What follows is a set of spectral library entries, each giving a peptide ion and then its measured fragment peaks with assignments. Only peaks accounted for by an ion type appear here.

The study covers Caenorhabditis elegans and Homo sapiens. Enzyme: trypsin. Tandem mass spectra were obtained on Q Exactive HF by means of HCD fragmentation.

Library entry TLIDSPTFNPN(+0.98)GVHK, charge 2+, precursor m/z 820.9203
* 187.144   100.00 a2+
* 215.139   90.23 b2+
* 652.342   59.18 y6+
* 147.113   42.21 y1+
* 120.081   33.52 F immonium
* 129.102   29.91 y1-H2O+
* 1111.561   27.86 y10+
* 440.261   25.93 y4+
* 284.171   21.28 y2+
* 555.290   18.27 y5+
* 130.086   18.26 y1-NH3+
* 1313.619   17.32 y12+
* 229.118   13.56 int(ID)
* 316.150   12.08 int(IDS)
* 1198.576   12.08 y11+
* 201.123   11.78 int(ID-CO)
* 1014.488   11.20 y9+
* 556.282   11.11 y10++
* 266.161   10.55 y2-H2O+
* 460.220   9.96 int(PTFN)
* 913.445   9.01 y8+
* 171.113   8.92 int(PT-CO)
* 199.109   8.29 int(PT)
* 1180.566   8.25 y11-H2O+
* 1296.586   8.12 y12-NH3+
* 506.239   8.09 int(PN(+0.98)GVH)
* 766.378   8.04 y7+
* 1093.530   8.00 y10-H2O+
* 185.092   7.68 int(SP)
* 197.129   7.57 b2-H2O+
Confidence: 0.99

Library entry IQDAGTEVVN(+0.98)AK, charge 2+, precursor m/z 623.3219
* 86.097   100.00 L/I immonium
* 147.113   38.67 y1+
* 129.102   31.08 y1-H2O+
* 333.176   27.76 y3+
* 218.150   27.12 y2+
* 242.150   20.59 b2+
* 225.124   15.16 b2-NH3+
* 130.087   13.84 y1-NH3+
* 1004.494   13.05 y10+
* 101.072   12.16 Q immonium
* 244.093   11.88 int(QD)
* 432.245   11.41 y4+
* 102.055   10.79 E immonium
* 201.123   10.66 y2-NH3+
* 357.178   10.13 b3+
* 818.423   8.00 y8+
* 215.103   6.68 int(VN(+0.98))
* 557.775   5.80 y11-H2O++
* 129.066   5.52 int(AG)
* 159.077   5.26 int(GT)
* 187.109   4.95 int(VN(+0.98)-CO)
* 229.117   4.42 int(EV)
* 531.315   4.25 y5+
Confidence: 0.99

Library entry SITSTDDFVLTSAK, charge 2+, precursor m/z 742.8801
* 173.129   100.00 a2+
* 201.124   42.65 b2+
* 406.230   18.25 y4+
* 519.315   17.38 y5+
* 147.113   16.70 y1+
* 1284.637   14.55 y12+
* 129.102   14.39 y1-H2O+
* 120.081   13.71 F immonium
* 305.182   11.23 y3+
* 995.506   10.17 y9+
* 1096.554   10.12 y10+
* 189.087   10.11 int(TS)
* 217.082   10.07 int(TD)
* 1183.587   9.45 y11+
* 171.077   8.76 int(TS-H2O)
* 161.092   8.47 int(TS-CO)
* 302.172   8.41 b3+
* 130.087   8.21 y1-NH3+
* 618.385   7.81 y6+
* 200.139   7.17 y2-H2O+
* 880.478   6.95 y8+
* 765.456   6.37 y7+
* 183.113   5.35 b2-H2O+
* 284.161   5.05 b3-H2O+
* 218.150   4.69 y2+
* 213.160   4.64 int(VL)
* 185.165   4.21 int(VL-CO)
* 215.139   3.88 int(IT)
* 371.193   3.09 b4-H2O+
* 197.129   2.94 int(IT-H2O)
Confidence: 0.99